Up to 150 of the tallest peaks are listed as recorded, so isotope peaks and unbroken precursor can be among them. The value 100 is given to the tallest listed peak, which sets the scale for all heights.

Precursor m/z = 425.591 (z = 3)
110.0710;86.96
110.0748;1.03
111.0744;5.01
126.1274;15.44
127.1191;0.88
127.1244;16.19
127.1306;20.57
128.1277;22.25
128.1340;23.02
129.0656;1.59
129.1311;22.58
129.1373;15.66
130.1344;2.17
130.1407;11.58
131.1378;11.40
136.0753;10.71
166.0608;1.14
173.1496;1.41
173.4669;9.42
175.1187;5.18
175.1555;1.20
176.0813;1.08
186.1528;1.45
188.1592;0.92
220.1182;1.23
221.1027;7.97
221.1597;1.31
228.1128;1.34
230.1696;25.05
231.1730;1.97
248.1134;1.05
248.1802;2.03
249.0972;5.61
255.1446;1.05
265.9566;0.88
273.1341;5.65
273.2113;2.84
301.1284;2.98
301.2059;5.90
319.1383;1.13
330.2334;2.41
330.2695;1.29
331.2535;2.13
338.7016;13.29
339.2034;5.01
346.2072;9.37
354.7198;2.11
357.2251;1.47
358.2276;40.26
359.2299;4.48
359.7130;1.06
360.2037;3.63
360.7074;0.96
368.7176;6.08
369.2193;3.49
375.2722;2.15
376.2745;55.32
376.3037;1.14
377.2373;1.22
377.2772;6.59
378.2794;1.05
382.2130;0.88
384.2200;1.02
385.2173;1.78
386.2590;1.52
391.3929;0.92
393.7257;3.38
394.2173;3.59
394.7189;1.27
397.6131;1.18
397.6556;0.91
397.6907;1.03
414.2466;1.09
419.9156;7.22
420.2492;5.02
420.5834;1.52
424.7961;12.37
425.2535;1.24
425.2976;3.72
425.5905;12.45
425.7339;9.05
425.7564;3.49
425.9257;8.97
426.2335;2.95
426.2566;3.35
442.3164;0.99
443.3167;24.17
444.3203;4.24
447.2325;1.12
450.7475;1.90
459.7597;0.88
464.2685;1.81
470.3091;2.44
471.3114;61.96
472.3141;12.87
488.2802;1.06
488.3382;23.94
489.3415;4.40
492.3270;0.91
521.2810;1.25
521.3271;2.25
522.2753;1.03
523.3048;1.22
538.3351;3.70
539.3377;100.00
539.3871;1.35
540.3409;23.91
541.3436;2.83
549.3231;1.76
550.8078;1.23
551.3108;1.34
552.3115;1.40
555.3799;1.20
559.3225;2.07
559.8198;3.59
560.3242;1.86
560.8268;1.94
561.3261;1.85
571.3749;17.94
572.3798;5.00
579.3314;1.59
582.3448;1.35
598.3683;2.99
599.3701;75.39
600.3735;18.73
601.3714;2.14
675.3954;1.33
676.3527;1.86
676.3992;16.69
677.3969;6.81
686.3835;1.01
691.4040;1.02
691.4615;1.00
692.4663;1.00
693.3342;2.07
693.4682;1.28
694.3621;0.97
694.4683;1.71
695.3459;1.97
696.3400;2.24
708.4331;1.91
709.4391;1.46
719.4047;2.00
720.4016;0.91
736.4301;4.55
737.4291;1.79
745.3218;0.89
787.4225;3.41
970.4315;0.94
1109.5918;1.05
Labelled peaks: 376.2745 y1, 539.3377 y2, 676.3992 y3, 338.7016 y3^2, 301.2059 b1, 358.2276 b2, 471.3114 b3, 599.3701 b4, 736.4301 b5, 368.7176 b5^2, 521.3271 y2-H2O, 787.4225 y4-NH3, 394.2173 y4-NH3^2, 582.3448 b4-NH3, 719.4047 b5-NH3, 359.7130 b5-H2O^2, 360.2037 b5-NH3^2, 273.2113 a1, 330.2334 a2, 443.3167 a3, 571.3749 a4, 708.4331 a5, 419.9156 prec-NH3^3, 425.5905 prec^3, 273.1341 int HY-CO, 301.1284 int HY, 110.0710 imm. H, 136.0753 imm. Y, 230.1696 intact tag, 126.1274 reporter ion, 127.1191 reporter ion, 127.1244 reporter ion, 127.1306 reporter ion, 128.1277 reporter ion, 128.1340 reporter ion, 129.1311 reporter ion, 129.1373 reporter ion, 130.1344 reporter ion, 130.1407 reporter ion, 131.1378 reporter ion, 111.0744 imm. H iso1, 231.1730 intact tag iso1, 339.2034 y3^2 iso1, 359.2299 b2 iso1, 360.7074 b5-NH3^2 iso1, 369.2193 b5^2 iso1, 377.2772 y1 iso1, 378.2794 y1 iso2, 394.7189 y4-NH3^2 iso1, 420.2492 prec-NH3^3 iso1, 420.5834 prec-NH3^3 iso2, 425.9257 prec^3 iso1, 426.2566 prec^3 iso2, 444.3203 a3 iso1, 472.3141 b3 iso1, 540.3409 y2 iso1, 541.3436 y2 iso2, 572.3798 a4 iso1, 600.3735 b4 iso1, 601.3714 b4 iso2, 677.3969 y3 iso1, 709.4391 a5 iso1, 720.4016 b5-NH3 iso1, 737.4291 b5 iso1
Sequences that fit:
1. (tmt)-AGLQHYK(tmt) (0.99)
PTMs: a TMT 6/10/11-plex tag on the N-terminus and a TMT 6/10/11-plex tag on K7 | Elemental formula: C53[13C]8H97N13[15N]2O14 | Monoisotopic mass: 1273.7549 Da | Share of listed intensity explained: 81% | Bond coverage: 6 of 6 | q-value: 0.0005 | Protein's organism: Chaetomium thermophilum | Order not fixed by the main ion series: none

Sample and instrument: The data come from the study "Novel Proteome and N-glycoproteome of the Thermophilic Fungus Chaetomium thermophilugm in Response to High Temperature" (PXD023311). Taxonomy: Thermochaetoides thermophila. Experimental condition: strain: CGMCC 3.17990; material: mycelium; medium: CCM medium; time: 3 days growth; temperature: 30, 50 and 55 °C mixed in one TMT set; fraction: 18. The proteins were cleaved with trypsin. Spectra from Q Exactive Plus, fragmentation method HCD.